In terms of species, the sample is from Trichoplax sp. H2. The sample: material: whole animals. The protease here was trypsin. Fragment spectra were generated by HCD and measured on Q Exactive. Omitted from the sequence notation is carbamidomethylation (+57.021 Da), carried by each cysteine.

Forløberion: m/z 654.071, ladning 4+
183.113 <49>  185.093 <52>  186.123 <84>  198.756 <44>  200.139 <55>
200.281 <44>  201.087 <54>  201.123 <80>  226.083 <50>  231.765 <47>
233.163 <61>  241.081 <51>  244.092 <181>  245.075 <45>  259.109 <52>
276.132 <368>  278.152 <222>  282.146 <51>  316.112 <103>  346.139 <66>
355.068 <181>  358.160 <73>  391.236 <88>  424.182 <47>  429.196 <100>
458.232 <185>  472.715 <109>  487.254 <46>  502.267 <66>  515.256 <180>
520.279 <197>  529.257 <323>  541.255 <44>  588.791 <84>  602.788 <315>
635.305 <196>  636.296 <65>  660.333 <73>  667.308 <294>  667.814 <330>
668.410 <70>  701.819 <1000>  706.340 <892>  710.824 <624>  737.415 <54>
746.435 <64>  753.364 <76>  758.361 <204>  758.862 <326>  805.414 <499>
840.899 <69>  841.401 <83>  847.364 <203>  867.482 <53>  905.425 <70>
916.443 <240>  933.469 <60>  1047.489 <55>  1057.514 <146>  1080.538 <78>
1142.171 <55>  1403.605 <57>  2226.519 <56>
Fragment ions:
internal IS-H2O: 183.113
internal IS: 201.123
b2-H2O: 226.083
b2: 244.092
internal DE: 245.075
internal FQ: 276.132
y2: 278.152
internal ADE: 316.112
internal DEL: 358.160
y3: 391.236
b7^2+: 424.182
internal ADEL: 429.196
y8-H2O^2+: 458.232
b8^2+: 472.715
internal EPLF: 487.254
y4-H2O: 502.267
y4: 520.279
b9^2+: 529.257
y10-NH3^2+: 588.791
b10^2+: 602.788
y5: 635.305
b17^3+: 660.333
b11^2+: 667.308
b11^2+ iso1: 667.814
b12-H2O^2+: 701.819
y6: 706.340
b12^2+: 710.824
b13-H2O^2+: 758.361
b13-NH3^2+: 758.862
y7: 805.414
b14^2+: 840.899
b14^2+ iso1: 841.401
b7: 847.364
y8-NH3: 916.443
y8: 933.469
b18^2+: 1047.489
b9: 1057.514
y9: 1080.538
b12-NH3: 1403.605
Candidate: NEISHHEPLFESIFQVADELMK
How sure: confident
Modified residues: none
Formula: C117H177N29O37S
Protein: Calponin-homology (CH) domain-containing protein (TRIADDRAFT_61380, B3SAU1)
Order not fixed by the main ion series: N1-E2, I3-E7, M21-K22